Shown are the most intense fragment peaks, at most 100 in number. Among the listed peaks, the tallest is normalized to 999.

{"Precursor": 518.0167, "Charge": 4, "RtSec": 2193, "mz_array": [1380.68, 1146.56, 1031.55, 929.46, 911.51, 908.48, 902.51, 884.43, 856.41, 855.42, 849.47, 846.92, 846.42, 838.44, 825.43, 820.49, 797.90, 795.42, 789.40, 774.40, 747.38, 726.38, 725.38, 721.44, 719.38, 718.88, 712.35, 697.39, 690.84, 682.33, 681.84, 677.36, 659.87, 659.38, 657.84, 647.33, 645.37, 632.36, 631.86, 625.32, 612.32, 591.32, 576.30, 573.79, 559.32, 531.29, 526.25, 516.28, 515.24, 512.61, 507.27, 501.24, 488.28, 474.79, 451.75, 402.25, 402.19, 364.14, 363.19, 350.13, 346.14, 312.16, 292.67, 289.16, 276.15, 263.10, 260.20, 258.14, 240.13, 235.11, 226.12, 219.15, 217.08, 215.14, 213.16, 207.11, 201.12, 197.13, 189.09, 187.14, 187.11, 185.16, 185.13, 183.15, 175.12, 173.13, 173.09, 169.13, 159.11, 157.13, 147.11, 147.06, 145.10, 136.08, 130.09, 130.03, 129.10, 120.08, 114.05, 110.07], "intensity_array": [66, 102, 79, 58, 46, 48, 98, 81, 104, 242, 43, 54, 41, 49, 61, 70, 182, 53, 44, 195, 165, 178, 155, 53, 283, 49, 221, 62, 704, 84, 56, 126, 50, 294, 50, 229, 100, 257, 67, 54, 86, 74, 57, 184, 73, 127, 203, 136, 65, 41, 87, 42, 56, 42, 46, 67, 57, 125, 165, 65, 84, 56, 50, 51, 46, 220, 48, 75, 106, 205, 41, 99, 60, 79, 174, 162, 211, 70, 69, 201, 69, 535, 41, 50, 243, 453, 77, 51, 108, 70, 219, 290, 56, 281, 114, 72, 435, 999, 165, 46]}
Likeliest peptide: IVFDTISFDEKDKELNR (near certain)
Molecular formula: C92H145N23O31
Mass error: -4.8 ppm
Cleavages seen: 15 of 16
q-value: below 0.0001
Residues the ladder does not order: I1-V2
Peak assignments: [(120.08, "imm F"), (173.13, "internal IS-28"), (175.12, "y1"), (185.16, "a2"), (187.14, "internal TI-28"), (189.09, "internal DT-28"), (197.13, "internal TI-18"), (201.12, "internal IS"), (207.11, "internal SF-28"), (213.16, "b2"), (215.14, "internal TI"), (217.08, "internal DT"), (235.11, "internal SF"), (240.13, "internal EK-18"), (258.14, "internal EK"), (263.10, "internal FD"), (289.16, "y2"), (350.13, "internal SFD"), (402.25, "y3"), (451.75, "y7^2"), (507.27, "y8-18^2"), (516.28, "y8^2"), (531.29, "y4"), (573.79, "y9^2"), (576.30, "b5"), (647.33, "y10^2"), (659.38, "y5"), (681.84, "y11-18^2"), (682.33, "y11-17^2"), (690.84, "y11^2"), (747.38, "y12^2"), (774.40, "y6"), (789.40, "y13-17^2"), (797.90, "y13^2"), (846.42, "y14-18^2"), (846.92, "y14-17^2"), (855.42, "y14^2"), (902.51, "y7"), (1031.55, "y8"), (1146.56, "y9"), (1380.68, "y11")]

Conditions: Proteolysis: trypsin. The measurements used Orbitrap Exploris 480 as the mass spectrometer and HCD for fragmentation.